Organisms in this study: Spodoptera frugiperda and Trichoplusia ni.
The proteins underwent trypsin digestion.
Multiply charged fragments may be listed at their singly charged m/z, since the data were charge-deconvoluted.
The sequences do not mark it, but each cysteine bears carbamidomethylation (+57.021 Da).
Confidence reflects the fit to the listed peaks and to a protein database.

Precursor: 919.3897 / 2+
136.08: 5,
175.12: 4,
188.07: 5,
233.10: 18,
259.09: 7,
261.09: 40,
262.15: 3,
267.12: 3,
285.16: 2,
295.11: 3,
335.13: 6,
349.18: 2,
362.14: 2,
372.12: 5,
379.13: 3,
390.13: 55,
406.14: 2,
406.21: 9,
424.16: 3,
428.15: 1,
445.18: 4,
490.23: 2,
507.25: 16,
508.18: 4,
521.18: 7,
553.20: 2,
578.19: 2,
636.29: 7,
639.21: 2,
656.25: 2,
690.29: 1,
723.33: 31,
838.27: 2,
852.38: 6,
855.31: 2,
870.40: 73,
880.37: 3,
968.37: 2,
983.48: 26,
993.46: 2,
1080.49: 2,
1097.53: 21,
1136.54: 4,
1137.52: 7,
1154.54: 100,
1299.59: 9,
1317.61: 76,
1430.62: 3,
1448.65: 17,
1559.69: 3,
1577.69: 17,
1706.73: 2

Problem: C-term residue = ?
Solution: Arginine, symbol R.

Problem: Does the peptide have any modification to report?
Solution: No modification to report.

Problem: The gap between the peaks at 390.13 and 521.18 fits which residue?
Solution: The match is methionine (M): gap 131.05, residue mass 131.04.

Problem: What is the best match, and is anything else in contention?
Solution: MEEMYGNIFSETGSSR, probability 99%

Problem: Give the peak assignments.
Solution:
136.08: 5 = imm Y,
175.12: 4 = y1,
188.07: 5 = unknown,
233.10: 18 = a2,
259.09: 7 = EE internal,
261.09: 40 = b2,
262.15: 3 = y2,
267.12: 3 = MY-CO internal,
285.16: 2 = GNI internal,
295.11: 3 = MY internal,
335.13: 6 = YGN internal,
349.18: 2 = y3,
362.14: 2 = a3,
372.12: 5 = b3-H2O,
379.13: 3 = unknown,
390.13: 55 = b3,
406.14: 2 = EMY-H2O internal,
406.21: 9 = y4,
424.16: 3 = EMY internal,
428.15: 1 = unknown,
445.18: 4 = unknown,
490.23: 2 = y5-NH3,
507.25: 16 = y5,
508.18: 4 = unknown,
521.18: 7 = b4,
553.20: 2 = EEMY internal,
578.19: 2 = unknown,
636.29: 7 = y6,
639.21: 2 = unknown,
656.25: 2 = unknown,
690.29: 1 = unknown,
723.33: 31 = y7,
838.27: 2 = b7-NH3,
852.38: 6 = y8-H2O,
855.31: 2 = b7,
870.40: 73 = y8,
880.37: 3 = unknown,
968.37: 2 = unknown,
983.48: 26 = y9,
993.46: 2 = unknown,
1080.49: 2 = y10-NH3,
1097.53: 21 = y10,
1136.54: 4 = y11-H2O,
1137.52: 7 = y11-NH3,
1154.54: 100 = y11,
1299.59: 9 = y12-H2O,
1317.61: 76 = y12,
1430.62: 3 = unknown,
1448.65: 17 = y13,
1559.69: 3 = y14-H2O,
1577.69: 17 = y14,
1706.73: 2 = y15

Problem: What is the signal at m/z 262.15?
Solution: m/z 262.15 is due to y2, that is, the last 2 residues (SR), charge 1+.

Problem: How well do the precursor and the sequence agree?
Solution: Calc. m/z 919.3902, error -0.5 ppm.